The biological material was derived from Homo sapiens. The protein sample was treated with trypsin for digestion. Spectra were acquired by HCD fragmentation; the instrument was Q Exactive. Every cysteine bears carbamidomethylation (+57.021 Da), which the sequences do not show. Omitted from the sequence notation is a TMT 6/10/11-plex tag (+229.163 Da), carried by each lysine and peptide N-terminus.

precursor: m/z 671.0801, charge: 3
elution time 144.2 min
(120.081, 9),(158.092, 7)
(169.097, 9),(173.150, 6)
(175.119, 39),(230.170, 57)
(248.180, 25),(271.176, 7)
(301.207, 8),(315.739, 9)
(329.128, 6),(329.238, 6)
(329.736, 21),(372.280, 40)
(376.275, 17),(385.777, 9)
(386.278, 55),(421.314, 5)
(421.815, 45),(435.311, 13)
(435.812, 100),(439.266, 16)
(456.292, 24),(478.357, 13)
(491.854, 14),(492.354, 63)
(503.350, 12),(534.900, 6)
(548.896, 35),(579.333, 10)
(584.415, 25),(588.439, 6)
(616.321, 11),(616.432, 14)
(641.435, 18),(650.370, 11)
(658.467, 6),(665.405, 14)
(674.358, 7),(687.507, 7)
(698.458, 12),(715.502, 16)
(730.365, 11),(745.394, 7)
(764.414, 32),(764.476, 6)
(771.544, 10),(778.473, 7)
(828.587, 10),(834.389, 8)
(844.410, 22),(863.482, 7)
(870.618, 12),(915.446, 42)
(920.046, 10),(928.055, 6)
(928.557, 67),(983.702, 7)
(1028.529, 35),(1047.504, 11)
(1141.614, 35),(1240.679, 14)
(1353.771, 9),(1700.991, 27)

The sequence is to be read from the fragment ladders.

The precursor ion at m/z 671.0801 carries charge 3+, so its neutral mass is 2010.218 Da.

y series from the C-terminal end, starting value H2O + H+ (19.018):
y1 175.119: +156.101 = R
y(n) 456.292: +281.173 = a gap of unknown composition
y(n) 616.321: +160.029 = C(+57.02)
y(n) 730.365: +114.044 = N
y(n) 844.410: +114.045 = N
y(n) 915.446: +71.036 = A
y(n) 1028.529: +113.083 = L/I
y(n) 1141.614: +113.085 = L/I
y(n) 1240.679: +99.065 = V
y(n) 1353.771: +113.092 = L/I
Spacing between the final y ion and MH+: 657.45 = possibly A + K(+229.16), after taking off the terminal +229.16 (order not shown)

The b-ion series, read from the N-terminus, with a start of 1.007 (one proton):
b1 301.207: +300.200 = A with the terminal +229.16
b2 658.467: +357.260 = K(+229.16)
b3 771.544: +113.077 = L/I
b4 870.618: +99.074 = V
b5 983.702: +113.084 = L/I

These singly charged ions give only part of the sequence: AKLVLLANNC[281.173]R. L = Leu or Ile.

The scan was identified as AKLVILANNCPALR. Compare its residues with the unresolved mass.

281.173 Da is PAL, whose residues add up to 281.174.
Whole peptide: calculated 2010.218 Da, measured 2010.218.

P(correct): 0.99
Matched peaks: 435.812 b4^2; 492.354 b5^2; 230.170 whole tag; 386.278 b3^2; 915.446 y8; 175.119 y1; 1028.529 y9; 548.896 b6^2; 1141.614 y10; 584.415 b7^2; 456.292 y4; 844.410 y7; 329.736 b2^2; 641.435 b8^2; 439.266 y4-17; 1240.679 y11; 665.405 precursor-17^3; 698.458 b9^2; 870.618 b4; 730.365 y6; 616.321 y5; 771.544 b3; 1353.771 y12; 169.097 int PA; 301.207 b1; 158.092 y1-17; 271.176 y2-17; 778.473 b10^2; 983.702 b5; 329.128 int CPA; 658.467 b2
Apparently also in the isolation window: TTFANVVNVCGNQSIR, 3+, precursor 670.35. Ions: 579.333 b3; 650.370 b4; 674.358 y6; 764.414 b5; 834.389 y7; 863.482 b6; 1047.504 y9